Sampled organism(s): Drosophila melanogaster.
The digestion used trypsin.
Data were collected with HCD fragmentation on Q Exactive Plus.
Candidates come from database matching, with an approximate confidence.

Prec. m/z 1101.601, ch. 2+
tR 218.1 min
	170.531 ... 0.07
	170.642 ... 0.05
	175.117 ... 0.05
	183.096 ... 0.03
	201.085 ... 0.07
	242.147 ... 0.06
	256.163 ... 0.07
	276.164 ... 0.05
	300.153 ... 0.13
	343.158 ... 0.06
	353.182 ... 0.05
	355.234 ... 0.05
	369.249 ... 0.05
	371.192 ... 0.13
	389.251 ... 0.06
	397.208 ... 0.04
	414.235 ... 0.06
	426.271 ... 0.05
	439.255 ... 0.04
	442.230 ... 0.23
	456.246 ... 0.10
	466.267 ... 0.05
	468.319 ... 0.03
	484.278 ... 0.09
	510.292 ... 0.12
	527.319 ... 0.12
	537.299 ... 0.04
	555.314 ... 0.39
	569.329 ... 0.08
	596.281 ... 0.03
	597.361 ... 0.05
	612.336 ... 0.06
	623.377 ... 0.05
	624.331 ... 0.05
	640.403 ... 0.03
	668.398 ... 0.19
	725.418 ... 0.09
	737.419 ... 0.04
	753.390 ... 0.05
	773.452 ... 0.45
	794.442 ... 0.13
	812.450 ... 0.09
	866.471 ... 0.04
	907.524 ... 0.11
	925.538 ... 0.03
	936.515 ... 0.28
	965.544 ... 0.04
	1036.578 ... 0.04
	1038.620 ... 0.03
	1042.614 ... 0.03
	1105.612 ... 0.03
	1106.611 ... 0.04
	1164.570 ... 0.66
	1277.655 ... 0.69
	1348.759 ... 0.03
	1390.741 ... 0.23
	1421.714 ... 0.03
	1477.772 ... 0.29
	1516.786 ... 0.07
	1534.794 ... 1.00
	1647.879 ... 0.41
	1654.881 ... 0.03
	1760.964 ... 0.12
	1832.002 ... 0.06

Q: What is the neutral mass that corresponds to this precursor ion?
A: With 1.00728 as the proton mass, (m/z − 1.00728) × 2 = 2201.187 Da.

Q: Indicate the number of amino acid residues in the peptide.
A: The peptide has 20 residues.

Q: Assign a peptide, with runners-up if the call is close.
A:
1. AEVAALLGSLLC[Nethylmaleimide]YPSSLLTR, strong, 90%

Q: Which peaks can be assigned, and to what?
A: 175.117 is y1, 201.085 is b2, 276.164 is y2, 300.153 is b3, 353.182 is b4-H2O, 355.234 is int VAAL, 369.249 is int AALL, 371.192 is b4, 389.251 is y3, 414.235 is a5, 442.230 is b5, 527.319 is a6, 537.299 is b6-H2O, 555.314 is b6, 640.403 is a7, 668.398 is b7, 725.418 is b8, 773.452 is y7, 794.442 is b9-H2O, 812.450 is b9, 907.524 is b10-H2O, 925.538 is b10, 936.515 is y8, 1038.620 is b11, 1164.570 is y9, 1277.655 is y10, 1390.741 is y11, 1477.772 is y12, 1516.786 is y13-H2O, 1534.794 is y13, 1647.879 is y14, 1760.964 is y15, 1832.002 is y16